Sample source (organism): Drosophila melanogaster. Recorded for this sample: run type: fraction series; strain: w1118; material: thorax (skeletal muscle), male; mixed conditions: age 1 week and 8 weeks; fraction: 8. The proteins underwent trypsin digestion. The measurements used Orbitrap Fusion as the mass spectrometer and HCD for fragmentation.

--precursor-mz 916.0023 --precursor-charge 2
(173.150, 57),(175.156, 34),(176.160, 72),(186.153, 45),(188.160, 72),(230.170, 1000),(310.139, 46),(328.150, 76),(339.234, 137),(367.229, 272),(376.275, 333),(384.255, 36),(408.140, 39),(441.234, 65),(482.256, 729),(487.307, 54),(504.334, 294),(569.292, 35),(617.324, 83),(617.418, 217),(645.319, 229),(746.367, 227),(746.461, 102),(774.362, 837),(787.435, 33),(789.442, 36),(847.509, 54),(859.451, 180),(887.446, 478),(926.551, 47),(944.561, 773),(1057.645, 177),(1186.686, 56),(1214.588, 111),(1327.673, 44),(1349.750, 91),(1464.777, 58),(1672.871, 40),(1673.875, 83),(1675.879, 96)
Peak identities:
- y1 +K[TMT6plex], 376.275
- y2 +Q, 504.334
- y3 +I, 617.418
- y4 +E, 746.461
- y5 +T, 847.509
- y6 +P, 944.561
- y7 +L, 1057.645
- y8 +E, 1186.686
- y9 +Y, 1349.750
- y10 +D, 1464.777
- b1 +[TMT6plex]-H, 367.229
- b2 +D, 482.256
- b3 +Y, 645.319
- b4 +E, 774.362
- b5 +L, 887.446
- b8 +PTE, 1214.588
- b9 +I, 1327.673
- y2-NH3, 487.307
- y6-H2O, 926.551
- a1, 339.234
- a3, 617.324
- a4, 746.367
- a5, 859.451
- internal PTE-H2O, 310.139
- internal PTE, 328.150
- internal DYE, 408.140
- internal ELPT, 441.234
- internal PTEIQ, 569.292
- whole tag, 230.170
Possible peptides:
1) [TMT6plex]-HDYELPTEIQK[TMT6plex] (confidence 99%)
Mods: a TMT 6/10/11-plex tag on the N-terminus and a TMT 6/10/11-plex tag on K11
Calculated monoisotopic mass: 1829.9929 Da
Explained intensity: 92%
Backbone bonds with an ion: 10 of 10
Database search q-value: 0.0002